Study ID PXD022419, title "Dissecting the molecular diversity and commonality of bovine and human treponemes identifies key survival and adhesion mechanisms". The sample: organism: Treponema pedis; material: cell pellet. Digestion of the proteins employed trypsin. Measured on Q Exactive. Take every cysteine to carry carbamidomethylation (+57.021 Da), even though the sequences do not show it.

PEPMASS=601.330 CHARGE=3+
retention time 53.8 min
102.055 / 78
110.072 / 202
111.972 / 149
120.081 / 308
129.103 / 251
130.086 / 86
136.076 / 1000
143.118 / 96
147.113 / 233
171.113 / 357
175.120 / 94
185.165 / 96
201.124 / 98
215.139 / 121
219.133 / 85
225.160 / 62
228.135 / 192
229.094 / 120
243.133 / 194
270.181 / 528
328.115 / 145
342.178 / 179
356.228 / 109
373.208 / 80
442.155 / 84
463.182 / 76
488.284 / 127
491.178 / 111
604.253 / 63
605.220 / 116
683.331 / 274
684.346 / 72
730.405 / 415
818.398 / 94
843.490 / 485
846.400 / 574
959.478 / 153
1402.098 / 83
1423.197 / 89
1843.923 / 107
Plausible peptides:
1. KINPDDYILELNNIK (confidence 99%)
Modified residues: none | Chemical formula: C81H132N20O26 | Calculated mass: 1800.9622 Da | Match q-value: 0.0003 | Source protein: Oligopeptide/dipeptide ABC transporter ATP-binding protein (TPE_2510, S5ZQP8) | Location: 7-21 | Measured neutral mass: 1800.968 Da | Stretches of unproven order: K1-N3, P4-D6, E10-L11, N12-I14
Fragment matches:
- immonium Y, 136.076
- b7, 846.400
- y7, 843.490
- y6, 730.405
- b6, 683.331
- y1-H2O, 129.103
- y1, 147.113
- int(LE), 243.133
- int(IN), 228.135
- int(LNN), 342.178
- b8, 959.478
- int(PDD), 328.115
- y4, 488.284
- int(LE-CO), 215.139
- int(NN), 229.094
- int(PDDY), 491.178
- b3, 356.228
- a7, 818.398
- y1-NH3, 130.086
- int(NPDD), 442.155
- immonium E, 102.055
- b2-NH3, 225.160